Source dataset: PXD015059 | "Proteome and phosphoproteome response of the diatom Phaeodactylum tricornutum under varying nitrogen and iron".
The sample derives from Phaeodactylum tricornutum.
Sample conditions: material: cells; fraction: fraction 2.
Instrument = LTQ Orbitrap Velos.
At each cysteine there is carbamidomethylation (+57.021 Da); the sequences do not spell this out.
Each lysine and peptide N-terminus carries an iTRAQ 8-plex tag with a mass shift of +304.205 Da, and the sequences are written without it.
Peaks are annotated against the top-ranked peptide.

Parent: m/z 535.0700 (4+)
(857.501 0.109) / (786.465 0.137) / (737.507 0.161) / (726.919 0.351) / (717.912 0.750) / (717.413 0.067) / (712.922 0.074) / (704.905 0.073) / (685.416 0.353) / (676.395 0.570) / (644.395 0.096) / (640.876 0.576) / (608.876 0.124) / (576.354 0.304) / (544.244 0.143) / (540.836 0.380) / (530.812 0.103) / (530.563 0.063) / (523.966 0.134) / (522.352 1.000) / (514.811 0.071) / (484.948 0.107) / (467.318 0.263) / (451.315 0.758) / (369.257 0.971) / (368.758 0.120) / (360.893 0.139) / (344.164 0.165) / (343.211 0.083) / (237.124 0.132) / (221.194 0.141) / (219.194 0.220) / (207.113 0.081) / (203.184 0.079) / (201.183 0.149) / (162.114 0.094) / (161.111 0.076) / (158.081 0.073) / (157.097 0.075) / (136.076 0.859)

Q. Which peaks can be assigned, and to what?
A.
451.315	y1
522.352	y2
685.416	y3
343.211	y3(2+)
786.465	y4
857.501	y5
737.507	b1
369.257	b1(2+)
467.318	b3(2+)
540.836	b4(2+)
576.354	b5(2+)
640.876	b6(2+)
676.395	b7(2+)
726.919	b8(2+)
717.912	b8-18(2+)
530.563	p-18(4+)
530.812	p-17(4+)
344.164	internal PVM[+15.9949]
544.244	internal PVM[+15.9949]AE
136.076	imm. Y

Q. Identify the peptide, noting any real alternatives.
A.
- KPVM[+15.9949]AEATYAK | almost certain, 98%